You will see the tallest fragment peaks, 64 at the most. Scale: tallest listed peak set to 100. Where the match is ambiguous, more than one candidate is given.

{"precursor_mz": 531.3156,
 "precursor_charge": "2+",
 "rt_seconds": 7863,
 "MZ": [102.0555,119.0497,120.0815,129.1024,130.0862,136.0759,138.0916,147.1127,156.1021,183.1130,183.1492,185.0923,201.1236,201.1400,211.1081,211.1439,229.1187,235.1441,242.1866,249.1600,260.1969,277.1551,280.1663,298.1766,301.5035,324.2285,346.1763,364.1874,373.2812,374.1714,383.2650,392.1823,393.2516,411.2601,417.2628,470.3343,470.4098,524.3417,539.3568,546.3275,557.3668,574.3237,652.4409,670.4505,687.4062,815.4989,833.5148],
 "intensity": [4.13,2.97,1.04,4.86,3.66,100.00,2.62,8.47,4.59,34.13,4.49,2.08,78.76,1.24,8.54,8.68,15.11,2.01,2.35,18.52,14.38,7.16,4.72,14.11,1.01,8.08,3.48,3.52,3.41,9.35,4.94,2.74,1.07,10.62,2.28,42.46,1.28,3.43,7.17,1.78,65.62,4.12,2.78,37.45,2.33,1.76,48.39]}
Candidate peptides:
#1 EVYLSPLLK (0.99)
PTMs: none | Formula: C51H84N10O14 | Precursor error: -0.2 ppm | Share of listed intensity explained: 88% | Bond coverage: 7 of 8 | Observed mass: 1060.617 Da | Residues whose order the peaks leave open: E1-V2
Ions assigned: {"a1": 102.06, "y1-18": 129.10, "y1-17": 130.09, "imm(Y)": 136.08, "y1": 147.11, "int PL-28": 183.15, "int SP": 185.09, "a2": 201.12, "b2-18": 211.11, "int PL": 211.14, "b2": 229.12, "y2-18": 242.19, "int YL-28": 249.16, "y2": 260.20, "int YL": 277.16, "int LSP-18": 280.17, "int LSP": 298.18, "int PLL": 324.23, "a3": 364.19, "y3": 373.28, "b3-18": 374.17, "b3": 392.18, "int LSPL": 411.26, "y7^2+": 417.26, "y4": 470.33, "y5-18": 539.36, "y5": 557.37, "y6-18": 652.44, "y6": 670.45, "y7-18": 815.50, "y7": 833.51}

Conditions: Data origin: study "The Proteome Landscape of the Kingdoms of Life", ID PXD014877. Sample details: organism: Gallus gallus; fraction: high-pH fraction 7. Protease: trypsin. These are HCD spectra acquired on Q Exactive.